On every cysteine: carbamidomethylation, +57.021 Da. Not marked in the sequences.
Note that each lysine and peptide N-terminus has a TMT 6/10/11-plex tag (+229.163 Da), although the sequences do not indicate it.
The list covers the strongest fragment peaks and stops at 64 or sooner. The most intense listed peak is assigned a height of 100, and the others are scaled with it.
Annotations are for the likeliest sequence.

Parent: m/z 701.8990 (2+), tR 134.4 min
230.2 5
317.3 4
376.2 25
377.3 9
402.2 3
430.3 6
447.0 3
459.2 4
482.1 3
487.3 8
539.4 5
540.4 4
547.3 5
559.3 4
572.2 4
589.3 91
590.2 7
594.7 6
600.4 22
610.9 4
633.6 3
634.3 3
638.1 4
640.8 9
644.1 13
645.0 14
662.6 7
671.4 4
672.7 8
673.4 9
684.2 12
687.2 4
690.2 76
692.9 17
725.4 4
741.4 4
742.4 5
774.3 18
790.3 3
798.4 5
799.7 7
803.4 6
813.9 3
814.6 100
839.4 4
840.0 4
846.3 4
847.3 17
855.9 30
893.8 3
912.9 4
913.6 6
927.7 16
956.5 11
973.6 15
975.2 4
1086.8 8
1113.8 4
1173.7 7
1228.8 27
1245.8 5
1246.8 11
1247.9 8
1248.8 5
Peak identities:
* 317.3 = b1
* 430.3 = b2
* 487.3 = b3
* 589.3 = y4
* 590.2 = y4 isotope
* 600.4 = b4
* 692.9 = precursor-H2O++
* 814.6 = b6
* 927.7 = b7
* 956.5 = y8-NH3
* 973.6 = y8
* 1086.8 = y9
* 1113.8 = b8
* 1228.8 = b9
Call: SLGLVDLWDR
Match probability: 0.99
Formula: C61[13C]4H104N15[15N]O18
Calculated monoisotopic mass: 1401.7819 Da
Matched intensity: 45%
Backbone bonds with an ion: 8 of 9
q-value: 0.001
Neutral mass: 1401.783 Da
Stretches of unproven order: V5-D6

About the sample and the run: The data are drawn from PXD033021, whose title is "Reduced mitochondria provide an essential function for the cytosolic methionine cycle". The analysed material came from Paratrimastix pyriformis. The study maps the subcellular proteome of the free-living anaerobic flagellate Paratrimastix pyriformis, which has reduced mitochondria, using LOPIT. Differential centrifugation fractions were TMT-labelled, pooled into one multiplex and split into high-pH reversed-phase fractions, to assign proteins to organelles including those of one-carbon folate metabolism. Protein digestion was performed with trypsin. Which instrument and fragmentation? Orbitrap Fusion and CID. Fragment m/z values are accurate only to about 0.5.